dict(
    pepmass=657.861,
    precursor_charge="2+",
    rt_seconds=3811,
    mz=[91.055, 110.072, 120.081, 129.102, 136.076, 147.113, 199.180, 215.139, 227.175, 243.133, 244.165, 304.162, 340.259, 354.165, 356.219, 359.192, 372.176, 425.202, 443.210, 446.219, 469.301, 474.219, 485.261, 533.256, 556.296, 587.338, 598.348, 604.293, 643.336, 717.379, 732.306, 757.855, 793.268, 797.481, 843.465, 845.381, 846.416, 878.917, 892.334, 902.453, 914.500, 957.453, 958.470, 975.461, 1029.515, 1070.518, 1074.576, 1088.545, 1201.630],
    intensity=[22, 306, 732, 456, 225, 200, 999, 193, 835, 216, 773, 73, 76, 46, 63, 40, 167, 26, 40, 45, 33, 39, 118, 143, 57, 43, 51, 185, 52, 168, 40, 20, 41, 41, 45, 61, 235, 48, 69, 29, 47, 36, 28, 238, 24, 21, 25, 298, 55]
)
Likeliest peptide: ILLEELASSDPK (prob. 99%)
Modified residues: none
Calculated mass: 1313.7078 Da
Matched intensity: 73%
Bonds covered: 11 of 11
From protein: Lysine-specific demethylase 2A (Kdm2a, P59997)
Position in protein: 494-505
Assigned peaks: 147.113 y1; 244.165 y2; 359.192 y3; 446.219 y4; 533.256 y5; 604.293 y6; 717.379 y7; 846.416 y8; 975.461 y9; 1088.545 y10; 1201.630 y11; 227.175 b2; 340.259 b3; 469.301 b4; 598.348 b5; 129.102 y1-H2O; 957.453 y9-H2O; 199.180 a2; 215.139 LE-CO internal; 243.133 LE internal; 354.165 LEE-H2O internal; 356.219 LLE internal; 372.176 LEE internal; 443.210 EELA internal; 485.261 LLEE internal

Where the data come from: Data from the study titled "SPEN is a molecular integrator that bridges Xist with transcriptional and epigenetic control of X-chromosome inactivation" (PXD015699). The sample was prepared from Mus musculus. Experimental condition: material: nuclear extract; extract: GFP-trap immunoprecipitate. The proteins underwent trypsin digestion. Data were collected with HCD fragmentation on Q Exactive HF-X.